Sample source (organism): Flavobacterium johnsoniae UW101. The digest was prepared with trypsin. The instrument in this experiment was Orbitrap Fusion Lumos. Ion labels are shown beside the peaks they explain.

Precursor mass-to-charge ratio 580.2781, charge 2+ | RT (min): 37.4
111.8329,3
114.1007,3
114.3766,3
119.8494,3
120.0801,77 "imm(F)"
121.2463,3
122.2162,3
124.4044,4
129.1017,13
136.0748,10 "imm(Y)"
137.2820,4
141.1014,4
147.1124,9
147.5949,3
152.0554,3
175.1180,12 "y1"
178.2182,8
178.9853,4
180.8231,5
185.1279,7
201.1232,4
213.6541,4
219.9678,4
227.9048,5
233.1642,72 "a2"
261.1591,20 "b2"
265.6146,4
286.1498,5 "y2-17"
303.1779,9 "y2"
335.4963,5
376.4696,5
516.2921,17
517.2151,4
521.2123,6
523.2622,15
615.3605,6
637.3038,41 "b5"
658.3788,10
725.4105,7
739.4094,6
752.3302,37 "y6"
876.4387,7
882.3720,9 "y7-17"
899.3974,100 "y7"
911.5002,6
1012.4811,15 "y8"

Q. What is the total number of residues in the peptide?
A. It has 9 residues.

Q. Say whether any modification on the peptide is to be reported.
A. No, none.

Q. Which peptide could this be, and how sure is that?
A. FLFDNGYQR (prob. 99%)

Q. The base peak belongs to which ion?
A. The ion observed at m/z 899.3974 is y7. It represents the last 7 residues (FDNGYQR), charge 1+.